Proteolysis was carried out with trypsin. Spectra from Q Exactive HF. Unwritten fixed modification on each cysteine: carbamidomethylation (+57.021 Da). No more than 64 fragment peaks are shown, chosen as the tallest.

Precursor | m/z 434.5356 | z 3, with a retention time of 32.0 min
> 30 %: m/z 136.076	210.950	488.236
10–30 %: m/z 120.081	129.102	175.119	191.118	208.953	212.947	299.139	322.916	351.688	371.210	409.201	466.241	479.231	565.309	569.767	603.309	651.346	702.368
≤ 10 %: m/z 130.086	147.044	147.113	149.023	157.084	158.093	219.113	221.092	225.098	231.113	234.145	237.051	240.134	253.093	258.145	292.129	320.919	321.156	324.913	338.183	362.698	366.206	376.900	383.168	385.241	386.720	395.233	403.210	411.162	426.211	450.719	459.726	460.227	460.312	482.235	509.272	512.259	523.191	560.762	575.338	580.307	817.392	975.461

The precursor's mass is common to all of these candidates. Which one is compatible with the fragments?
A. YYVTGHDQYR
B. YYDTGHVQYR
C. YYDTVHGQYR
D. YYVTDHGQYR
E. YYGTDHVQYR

Best fit: E

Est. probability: 99%
Labelled peaks: imm Y (136.076); y8^2 (488.236); y4 (565.309); a2 (299.139); y3 (466.241); y9^2 (569.767); y5^2 (351.688); y5 (702.368); y8-H2O^2 (479.231); y1 (175.119); y6^2 (409.201); y6 (817.392); y7^2 13C (460.227); y9-H2O^2 (560.762); y7^2 (459.726); y2 (338.183); int. GTDH (411.162); int. DH (253.093); y7-H2O^2 (450.719); y8 (975.461); y1-NH3 (158.093); y2-NH3 (321.156); int. DH-CO (225.098); int. QY (292.129); int. YG (221.092)